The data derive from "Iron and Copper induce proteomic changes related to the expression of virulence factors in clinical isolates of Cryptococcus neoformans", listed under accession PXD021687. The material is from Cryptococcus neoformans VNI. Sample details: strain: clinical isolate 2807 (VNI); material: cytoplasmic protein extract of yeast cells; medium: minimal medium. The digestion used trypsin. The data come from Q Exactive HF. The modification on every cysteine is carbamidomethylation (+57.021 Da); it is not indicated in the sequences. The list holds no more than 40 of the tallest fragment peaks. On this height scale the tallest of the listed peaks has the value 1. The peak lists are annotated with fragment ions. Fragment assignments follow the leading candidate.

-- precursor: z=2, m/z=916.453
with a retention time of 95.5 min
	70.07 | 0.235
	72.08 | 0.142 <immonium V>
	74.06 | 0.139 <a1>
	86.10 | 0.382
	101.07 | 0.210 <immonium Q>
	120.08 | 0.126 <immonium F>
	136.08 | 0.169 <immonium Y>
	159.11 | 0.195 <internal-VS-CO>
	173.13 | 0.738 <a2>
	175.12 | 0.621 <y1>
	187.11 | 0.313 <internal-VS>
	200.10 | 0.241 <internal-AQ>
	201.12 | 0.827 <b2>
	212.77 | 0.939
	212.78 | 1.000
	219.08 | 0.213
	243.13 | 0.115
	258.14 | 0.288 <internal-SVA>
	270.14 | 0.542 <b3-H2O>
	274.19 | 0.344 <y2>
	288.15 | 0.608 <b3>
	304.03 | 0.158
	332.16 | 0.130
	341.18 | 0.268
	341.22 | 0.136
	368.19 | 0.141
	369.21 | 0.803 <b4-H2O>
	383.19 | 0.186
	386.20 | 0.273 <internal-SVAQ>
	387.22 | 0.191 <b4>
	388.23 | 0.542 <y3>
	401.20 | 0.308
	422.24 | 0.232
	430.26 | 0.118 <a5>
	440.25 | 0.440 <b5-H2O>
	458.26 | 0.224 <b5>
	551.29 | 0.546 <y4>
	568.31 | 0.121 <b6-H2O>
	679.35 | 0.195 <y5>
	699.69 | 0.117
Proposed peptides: {"TVSVAQYFQEQYNVR": "99%"}
Mods: none
Matched intensity: 66%
Bond coverage: 9 of 14
Source protein: Argonaute (CNAG_04609, J9VW13)
Species: Cryptococcus neoformans
Observed mass: 1830.891 Da
Stretches of unproven order: T1-V2, Q6-E10